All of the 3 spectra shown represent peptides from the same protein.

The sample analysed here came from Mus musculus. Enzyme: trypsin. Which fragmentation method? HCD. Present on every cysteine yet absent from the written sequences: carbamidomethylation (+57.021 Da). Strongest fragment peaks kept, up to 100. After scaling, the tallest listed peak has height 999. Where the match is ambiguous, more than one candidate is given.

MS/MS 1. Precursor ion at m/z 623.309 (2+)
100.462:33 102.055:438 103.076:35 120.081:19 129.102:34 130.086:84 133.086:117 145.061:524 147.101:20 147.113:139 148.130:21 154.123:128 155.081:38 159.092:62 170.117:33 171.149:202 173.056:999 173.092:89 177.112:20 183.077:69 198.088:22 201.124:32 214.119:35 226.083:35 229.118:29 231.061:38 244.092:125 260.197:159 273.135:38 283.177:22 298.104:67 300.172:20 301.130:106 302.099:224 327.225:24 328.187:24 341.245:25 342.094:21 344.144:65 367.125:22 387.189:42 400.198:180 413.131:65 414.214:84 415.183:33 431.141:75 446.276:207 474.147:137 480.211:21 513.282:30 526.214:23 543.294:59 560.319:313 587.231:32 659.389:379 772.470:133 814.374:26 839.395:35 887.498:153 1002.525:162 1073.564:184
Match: (+43.01)-EADDIVNWLK, probability 90%
Fragment matches: 102.055 [immonium E] | 129.102 [y1-H2O] | 130.086 [y1-NH3] | 145.061 [a1] | 147.113 [y1] | 159.092 [immonium W] | 173.056 [b1] | 201.124 [int(DI-CO)] | 214.119 [int(VN)] | 226.083 [b2-H2O] | 229.118 [int(DI)] | 231.061 [int(DD)] | 244.092 [b2] | 260.197 [y2] | 273.135 [int(NW-CO)] | 300.172 [int(WL)] | 301.130 [int(NW)] | 302.099 [int(ADD)] | 328.187 [int(DIV)] | 344.144 [int(DDI)] | 400.198 [int(VNW)] | 414.214 [int(NWL)] | 415.183 [int(ADDI)] | 446.276 [y3] | 474.147 [b4] | 513.282 [int(IVNW)] | 543.294 [y4-NH3] | 560.319 [y4] | 587.231 [b5] | 659.389 [y5] | 772.470 [y6] | 887.498 [y7] | 1002.525 [y8] | 1073.564 [y9]

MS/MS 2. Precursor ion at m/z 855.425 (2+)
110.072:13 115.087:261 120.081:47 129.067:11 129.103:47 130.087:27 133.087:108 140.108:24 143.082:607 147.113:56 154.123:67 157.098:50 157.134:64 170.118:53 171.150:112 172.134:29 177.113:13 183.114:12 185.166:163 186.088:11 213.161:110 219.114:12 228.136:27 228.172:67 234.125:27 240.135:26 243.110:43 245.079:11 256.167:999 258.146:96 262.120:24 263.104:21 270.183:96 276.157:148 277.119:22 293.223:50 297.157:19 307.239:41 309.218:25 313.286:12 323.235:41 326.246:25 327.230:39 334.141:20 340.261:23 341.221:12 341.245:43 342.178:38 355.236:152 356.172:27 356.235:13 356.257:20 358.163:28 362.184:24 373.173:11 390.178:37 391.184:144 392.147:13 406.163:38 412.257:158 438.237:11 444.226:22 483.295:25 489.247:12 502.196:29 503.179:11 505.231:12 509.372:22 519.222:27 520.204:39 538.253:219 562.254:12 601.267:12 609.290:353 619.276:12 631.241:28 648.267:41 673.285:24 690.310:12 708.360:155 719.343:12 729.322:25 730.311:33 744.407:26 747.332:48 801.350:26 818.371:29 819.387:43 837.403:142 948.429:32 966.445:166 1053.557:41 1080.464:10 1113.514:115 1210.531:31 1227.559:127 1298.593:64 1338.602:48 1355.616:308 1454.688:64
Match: (+43.01)-VLVGANFEEVAFDEK, probability 90%
Fragment matches: 115.087 [a1] | 120.081 [immonium F] | 129.067 [int(GA)] | 129.103 [y1-H2O] | 130.087 [y1-NH3] | 143.082 [b1] | 147.113 [y1] | 157.098 [int(VG)] | 185.166 [int(LV-CO)] | 186.088 [int(AN)] | 213.161 [int(LV)] | 219.114 [int(AF)] | 228.136 [int(VGA)] | 228.172 [a2] | 234.125 [int(NF-CO)] | 243.110 [int(GAN)] | 245.079 [int(DE)] | 256.167 [b2] | 258.146 [y2-H2O] | 262.120 [int(NF)] | 263.104 [int(FD)] | 270.183 [int(LVG)] | 276.157 [y2] | 277.119 [int(FE)] | 334.141 [int(AFD)] | 341.221 [int(LVGA)] | 342.178 [int(VGAN)] | 355.236 [b3] | 358.163 [int(EEV)] | 373.173 [y3-H2O] | 390.178 [int(GANF)] | 391.184 [y3] | 392.147 [int(FDE)] | 406.163 [int(FEE)] | 412.257 [b4] | 483.295 [b5] | 505.231 [int(FEEV)] | 520.204 [int(NFEE)] | 538.253 [y4] | 609.290 [y5] | 708.360 [y6] | 744.407 [b7] | 819.387 [y7-H2O] | 837.403 [y7] | 948.429 [y8-H2O] | 966.445 [y8] | 1113.514 [y9] | 1210.531 [y10-NH3] | 1227.559 [y10] | 1298.593 [y11] | 1338.602 [y12-NH3] | 1355.616 [y12] | 1454.688 [y13]

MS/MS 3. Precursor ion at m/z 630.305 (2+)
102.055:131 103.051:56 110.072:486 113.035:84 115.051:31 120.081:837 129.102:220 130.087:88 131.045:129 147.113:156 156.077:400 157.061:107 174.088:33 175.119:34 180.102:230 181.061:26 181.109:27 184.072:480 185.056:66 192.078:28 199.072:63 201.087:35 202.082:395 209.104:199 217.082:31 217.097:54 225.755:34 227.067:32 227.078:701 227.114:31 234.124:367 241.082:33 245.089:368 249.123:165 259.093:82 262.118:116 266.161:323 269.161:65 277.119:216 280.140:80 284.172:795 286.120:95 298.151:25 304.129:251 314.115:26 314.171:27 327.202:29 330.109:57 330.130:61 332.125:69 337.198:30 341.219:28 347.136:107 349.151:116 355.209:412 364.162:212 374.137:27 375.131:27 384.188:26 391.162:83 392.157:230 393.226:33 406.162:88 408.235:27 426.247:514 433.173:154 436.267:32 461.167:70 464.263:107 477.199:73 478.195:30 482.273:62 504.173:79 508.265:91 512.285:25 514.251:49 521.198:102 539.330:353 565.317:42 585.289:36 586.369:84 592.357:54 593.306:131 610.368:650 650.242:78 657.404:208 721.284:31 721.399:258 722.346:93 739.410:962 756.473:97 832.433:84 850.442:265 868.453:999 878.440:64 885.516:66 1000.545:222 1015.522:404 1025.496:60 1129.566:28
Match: (+43.01)-SNFEEALAAHK, probability 90%
Fragment matches: 102.055 [immonium E] | 103.051 [a1] | 110.072 [immonium H] | 120.081 [immonium F] | 129.102 [y1-H2O] | 130.087 [y1-NH3] | 131.045 [b1] | 147.113 [y1] | 181.109 [int(AH-CO)] | 201.087 [int(EA)] | 209.104 [int(AH)] | 227.078 [b2-H2O] | 234.124 [int(NF-CO)] | 241.082 [int(EE-H2O)] | 245.089 [b2] | 249.123 [int(FE-CO)] | 259.093 [int(EE)] | 262.118 [int(NF)] | 266.161 [y2-H2O] | 277.119 [int(FE)] | 280.140 [int(AAH)] | 284.172 [y2] | 314.171 [int(EAL)] | 327.202 [int(ALAA)] | 330.130 [int(EEA)] | 337.198 [y3-H2O] | 355.209 [y3] | 364.162 [a3] | 375.131 [b3-NH3] | 391.162 [int(NFE)] | 392.157 [b3] | 393.226 [int(LAAH)] | 406.162 [int(FEE)] | 408.235 [y4-H2O] | 426.247 [y4] | 477.199 [int(FEEA)] | 504.173 [b4-NH3] | 508.265 [y9 2+] | 521.198 [b4] | 539.330 [y5] | 610.368 [y6] | 650.242 [b5] | 721.284 [b6] | 721.399 [y7-H2O] | 739.410 [y7] | 850.442 [y8-H2O] | 868.453 [y8] | 1015.522 [y9] | 1129.566 [y10]

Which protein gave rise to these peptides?
Protein disulfide-isomerase (P4hb, P09103).

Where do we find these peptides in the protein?
SNFEEALAAHK (34-44), EADDIVNWLK (123-132), VLVGANFEEVAFDEK (373-387).

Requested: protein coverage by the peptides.
Residues covered: 36; residues in the protein: 509; coverage: 7%.